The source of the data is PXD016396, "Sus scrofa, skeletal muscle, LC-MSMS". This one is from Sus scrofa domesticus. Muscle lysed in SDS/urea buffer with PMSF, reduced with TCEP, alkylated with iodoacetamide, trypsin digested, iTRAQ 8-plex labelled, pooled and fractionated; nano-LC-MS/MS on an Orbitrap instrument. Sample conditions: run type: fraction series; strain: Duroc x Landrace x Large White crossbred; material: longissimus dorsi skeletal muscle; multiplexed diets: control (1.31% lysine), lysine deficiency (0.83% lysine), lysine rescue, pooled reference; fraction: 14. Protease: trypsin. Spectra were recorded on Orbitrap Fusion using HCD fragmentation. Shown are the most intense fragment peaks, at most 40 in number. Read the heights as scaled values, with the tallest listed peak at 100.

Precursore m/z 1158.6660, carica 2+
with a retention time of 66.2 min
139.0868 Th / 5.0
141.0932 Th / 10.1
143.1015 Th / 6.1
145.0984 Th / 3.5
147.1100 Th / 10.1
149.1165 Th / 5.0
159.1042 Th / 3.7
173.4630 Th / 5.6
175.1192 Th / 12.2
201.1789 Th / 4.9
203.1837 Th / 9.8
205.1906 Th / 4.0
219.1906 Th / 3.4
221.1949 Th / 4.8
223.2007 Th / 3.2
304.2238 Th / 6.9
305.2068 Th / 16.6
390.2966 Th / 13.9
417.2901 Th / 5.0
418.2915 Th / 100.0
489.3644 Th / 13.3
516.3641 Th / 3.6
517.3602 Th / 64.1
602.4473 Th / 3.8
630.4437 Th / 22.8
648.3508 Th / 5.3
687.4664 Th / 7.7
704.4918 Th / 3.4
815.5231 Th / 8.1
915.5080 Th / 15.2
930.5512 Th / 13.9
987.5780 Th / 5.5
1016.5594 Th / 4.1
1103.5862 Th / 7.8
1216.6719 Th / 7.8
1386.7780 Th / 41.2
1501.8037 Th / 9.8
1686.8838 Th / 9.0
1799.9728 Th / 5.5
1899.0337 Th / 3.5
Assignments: 175.1192 -> y1 +R, 648.3508 -> y5, 915.5080 -> y8 +PAV, 1016.5594 -> y9 +T, 1103.5862 -> y10 +S, 1216.6719 -> y11 +L, 1386.7780 -> y13 +GI, 1501.8037 -> y14 +N(deam), 1686.8838 -> y16 +GQ, 1799.9728 -> y17 +I, 1899.0337 -> y18 +V, 418.2915 -> b1 +(itraq8)-L, 517.3602 -> b2 +V, 630.4437 -> b3 +I, 687.4664 -> b4 +G, 815.5231 -> b5 +Q, 930.5512 -> b6 +N(deam), 987.5780 -> b7 +G, 390.2966 -> a1, 489.3644 -> a2, 602.4473 -> a3
Proposed sequence: (itraq8)-LVIGQN(deam)GILSTPAVSC(cam)IIR [confident]
Intensity explained: 77%
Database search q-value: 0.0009
Neutral mass: 2315.317 Da